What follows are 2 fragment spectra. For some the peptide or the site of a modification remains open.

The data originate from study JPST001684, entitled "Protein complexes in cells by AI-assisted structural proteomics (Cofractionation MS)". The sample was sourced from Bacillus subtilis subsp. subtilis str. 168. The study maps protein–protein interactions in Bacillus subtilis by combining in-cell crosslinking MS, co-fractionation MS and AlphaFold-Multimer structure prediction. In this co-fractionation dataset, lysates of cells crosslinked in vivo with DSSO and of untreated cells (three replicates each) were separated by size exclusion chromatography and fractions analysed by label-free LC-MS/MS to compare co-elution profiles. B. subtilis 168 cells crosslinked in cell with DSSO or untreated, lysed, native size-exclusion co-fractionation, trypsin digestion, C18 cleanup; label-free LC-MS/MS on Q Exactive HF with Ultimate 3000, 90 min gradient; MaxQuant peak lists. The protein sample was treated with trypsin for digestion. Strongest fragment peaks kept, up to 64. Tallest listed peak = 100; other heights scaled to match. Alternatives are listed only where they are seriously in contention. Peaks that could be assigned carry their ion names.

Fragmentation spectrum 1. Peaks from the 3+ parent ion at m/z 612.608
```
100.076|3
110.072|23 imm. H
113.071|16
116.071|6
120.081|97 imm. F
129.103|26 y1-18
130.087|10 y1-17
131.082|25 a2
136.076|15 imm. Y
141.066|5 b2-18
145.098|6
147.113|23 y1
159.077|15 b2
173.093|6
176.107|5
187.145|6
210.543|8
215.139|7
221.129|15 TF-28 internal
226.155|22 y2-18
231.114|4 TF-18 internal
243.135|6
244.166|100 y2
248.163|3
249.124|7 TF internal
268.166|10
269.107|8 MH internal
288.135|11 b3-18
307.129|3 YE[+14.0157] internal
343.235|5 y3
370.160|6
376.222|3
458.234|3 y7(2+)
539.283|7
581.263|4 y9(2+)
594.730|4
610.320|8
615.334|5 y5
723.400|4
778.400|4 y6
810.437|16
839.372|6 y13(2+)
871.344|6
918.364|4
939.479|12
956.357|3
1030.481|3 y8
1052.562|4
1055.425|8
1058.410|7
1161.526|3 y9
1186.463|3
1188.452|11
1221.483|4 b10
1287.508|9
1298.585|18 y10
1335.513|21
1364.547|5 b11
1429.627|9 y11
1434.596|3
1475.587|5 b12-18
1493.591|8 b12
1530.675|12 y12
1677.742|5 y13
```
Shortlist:
  GTFTMHMDHYE[+14.0157]EVPK (65%)
  GTFTMHMDHYEE[+14.0157]VPK (25%)
Localization is not certain.

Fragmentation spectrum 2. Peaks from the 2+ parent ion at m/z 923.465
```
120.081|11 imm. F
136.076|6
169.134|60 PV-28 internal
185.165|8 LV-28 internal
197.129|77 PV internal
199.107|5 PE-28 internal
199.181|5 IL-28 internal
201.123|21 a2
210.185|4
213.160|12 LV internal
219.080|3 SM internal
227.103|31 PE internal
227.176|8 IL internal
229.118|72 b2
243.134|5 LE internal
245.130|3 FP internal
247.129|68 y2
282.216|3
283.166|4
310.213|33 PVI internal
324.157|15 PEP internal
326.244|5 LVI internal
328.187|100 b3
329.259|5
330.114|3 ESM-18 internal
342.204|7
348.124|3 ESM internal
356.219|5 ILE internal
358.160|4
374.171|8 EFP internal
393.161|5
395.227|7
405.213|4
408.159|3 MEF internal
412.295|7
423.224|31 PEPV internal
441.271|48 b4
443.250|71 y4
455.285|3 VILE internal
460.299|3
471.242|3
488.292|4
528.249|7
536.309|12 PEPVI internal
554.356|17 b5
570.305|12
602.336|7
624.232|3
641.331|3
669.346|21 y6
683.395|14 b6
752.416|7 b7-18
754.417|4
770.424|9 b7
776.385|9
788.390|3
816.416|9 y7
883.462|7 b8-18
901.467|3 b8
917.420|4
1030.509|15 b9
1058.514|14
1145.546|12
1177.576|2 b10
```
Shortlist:
  DLVILESMEFPEPVID (99%)
Intensity explained: 86%
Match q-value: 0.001